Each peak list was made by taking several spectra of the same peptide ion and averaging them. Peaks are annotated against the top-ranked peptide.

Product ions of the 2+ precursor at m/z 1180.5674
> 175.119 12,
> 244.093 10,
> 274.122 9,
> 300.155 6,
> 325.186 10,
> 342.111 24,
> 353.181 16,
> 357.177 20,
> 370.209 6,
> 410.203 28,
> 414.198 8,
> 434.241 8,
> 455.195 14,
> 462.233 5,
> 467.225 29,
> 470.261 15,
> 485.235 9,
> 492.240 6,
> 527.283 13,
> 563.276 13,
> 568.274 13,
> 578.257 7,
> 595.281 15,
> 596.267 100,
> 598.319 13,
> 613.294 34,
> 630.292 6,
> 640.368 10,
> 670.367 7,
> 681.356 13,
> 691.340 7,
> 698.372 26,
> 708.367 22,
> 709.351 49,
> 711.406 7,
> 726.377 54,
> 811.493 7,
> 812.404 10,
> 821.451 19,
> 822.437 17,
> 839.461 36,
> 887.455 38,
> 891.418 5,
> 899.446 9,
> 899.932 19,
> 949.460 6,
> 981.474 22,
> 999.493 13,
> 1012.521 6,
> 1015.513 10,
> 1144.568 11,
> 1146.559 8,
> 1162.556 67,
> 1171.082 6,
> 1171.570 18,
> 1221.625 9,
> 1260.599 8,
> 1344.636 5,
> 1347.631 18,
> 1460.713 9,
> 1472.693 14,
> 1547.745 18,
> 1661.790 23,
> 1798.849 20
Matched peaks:
ion	m/z
y1	175.12
y3	492.24
y4	563.28
y7	887.46
y8	1015.51
y9	1146.56
y10	1260.60
y11	1347.63
y12	1460.71
y13	1547.75
b5	462.23
y15-H2O++	891.42
a5	434.24
precursor-H2O++	1171.57
Peptide call: AGLGYVHN(+0.98)SLSNMQPQVAMWR (98%)
Monoisotopic mass: 2359.1202 Da; Backbone bonds with an ion: 11 of 20; Source protein: Outer membrane protein assembly factor BamA (bamA, P0A940); Residues whose order the peaks leave open: A1-Y5, V6-N8, P15-V17, M19-W20

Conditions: Sample origin: Escherichia coli. The method of fragmentation was HCD.